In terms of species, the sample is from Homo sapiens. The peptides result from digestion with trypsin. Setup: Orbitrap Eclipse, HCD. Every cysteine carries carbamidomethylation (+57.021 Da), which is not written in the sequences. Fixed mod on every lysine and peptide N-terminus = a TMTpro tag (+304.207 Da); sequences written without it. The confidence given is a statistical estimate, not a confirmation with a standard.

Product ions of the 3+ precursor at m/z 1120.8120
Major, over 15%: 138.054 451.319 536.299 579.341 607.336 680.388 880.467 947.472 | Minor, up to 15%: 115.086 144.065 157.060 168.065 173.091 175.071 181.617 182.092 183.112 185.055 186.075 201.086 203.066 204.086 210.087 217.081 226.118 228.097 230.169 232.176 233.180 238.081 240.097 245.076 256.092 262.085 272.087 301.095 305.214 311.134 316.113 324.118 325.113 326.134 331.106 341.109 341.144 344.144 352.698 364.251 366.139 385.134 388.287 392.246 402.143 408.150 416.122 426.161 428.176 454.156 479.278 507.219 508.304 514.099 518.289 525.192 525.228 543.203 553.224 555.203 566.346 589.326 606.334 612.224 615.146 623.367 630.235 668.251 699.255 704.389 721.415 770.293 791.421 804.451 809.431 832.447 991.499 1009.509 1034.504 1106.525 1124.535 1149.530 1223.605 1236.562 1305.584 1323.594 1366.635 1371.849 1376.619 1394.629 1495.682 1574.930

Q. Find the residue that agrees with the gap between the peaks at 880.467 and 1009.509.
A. A difference of 129.042 is observed; it matches glutamate (E), residue mass 129.043.

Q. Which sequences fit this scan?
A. SSGAPQDSDSSATCS[Phospho]ADEVDEAEGGDK
Conf.: good
Runners-up: SSGAPQDSDSSAT[Phospho]CSADEVDEAEGGDK (speculative)
Localization is not certain.

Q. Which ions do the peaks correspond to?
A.
ion	m/z
y1 +K	451.319
y2 +D	566.346
y3 +G	623.367
y4 +G	680.388
y5 +E	809.431
y6 +A	880.467
y7 +E	1009.509
y8 +D	1124.535
y9 +V	1223.605
b1 +S	392.246
b2 +S	479.278
b3 +G	536.299
b4 +A	607.336
b5 +P	704.389
b6 +Q	832.447
b7 +D	947.472
b8 +S	1034.504
b9 +D	1149.530
b10 +S	1236.562
b11 +S	1323.594
b12 +A	1394.629
b13 +T	1495.682
y5-18	791.421
y7-18	991.499
y8-18	1106.525
b3-18	518.289
b4-18	589.326
b11-18	1305.584
b12-18	1376.619
a1	364.251
a3	508.304
a4	579.341
a6	804.451
a12	1366.635
SS-18 internal	157.060
AT internal	173.091
SS internal	175.071
DS-18 internal	185.055
EA internal	201.086
DS internal	203.066
DE-28 internal	217.081
PQ internal	226.118
DE internal	245.076
TC internal	262.085
ADE internal	316.113
DEV-18 internal	326.134
PQD internal	341.144
DEV internal	344.144
PQDS internal	428.176
CS[Phospho]AD internal	514.099
PQDSD internal	543.203
PQDSDS internal	630.235
cleaved tag	305.214

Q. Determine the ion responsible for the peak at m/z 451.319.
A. m/z: 451.319 | Ion: y1 | Description: the last residue (K), charge 1+

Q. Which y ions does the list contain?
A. y1, y2, y3, y4, y5, y6, y7, y8 and y9.

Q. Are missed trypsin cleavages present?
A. No site was missed.